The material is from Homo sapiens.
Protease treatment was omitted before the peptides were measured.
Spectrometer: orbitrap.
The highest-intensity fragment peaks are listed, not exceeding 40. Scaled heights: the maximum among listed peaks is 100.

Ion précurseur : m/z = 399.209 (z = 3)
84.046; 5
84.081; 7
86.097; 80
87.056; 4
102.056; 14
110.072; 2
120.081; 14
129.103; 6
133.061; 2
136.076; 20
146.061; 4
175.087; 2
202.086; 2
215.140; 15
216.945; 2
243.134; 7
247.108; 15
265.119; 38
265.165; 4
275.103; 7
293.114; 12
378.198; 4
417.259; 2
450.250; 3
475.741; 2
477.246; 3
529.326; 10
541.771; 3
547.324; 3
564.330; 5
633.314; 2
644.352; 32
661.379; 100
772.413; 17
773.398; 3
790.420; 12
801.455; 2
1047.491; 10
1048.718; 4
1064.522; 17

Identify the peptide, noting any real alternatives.
* IEYEPFRKN | almost certain

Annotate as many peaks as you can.
84.05: immonium E-18; 84.08: immonium K-17; 86.10: immonium L/I; 87.06: immonium N; 102.06: immonium E; 120.08: immonium F; 133.06: y1; 136.08: immonium Y; 215.14: a2; 243.13: b2; 265.12: EY-28 internal; 275.10: EY-18 internal; 293.11: EY internal; 378.20: a3; 417.26: y3; 477.25: y7^2; 529.33: PFRK internal; 541.77: y8^2; 564.33: y4; 644.35: y5-17; 661.38: y5; 772.41: y6-18; 773.40: y6-17; 790.42: y6; 1064.52: y8-18

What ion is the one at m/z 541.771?
The peak at m/z 541.771 is assigned to y8^2, which represents the last 8 residues (EYEPFRKN), charge 2+.

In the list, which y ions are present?
y1, y3, y4, y5, y6, y7 and y8.

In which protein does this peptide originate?
Probable ATP-dependent RNA helicase DDX46 (DDX46, Q7L014), residues 326 to 334.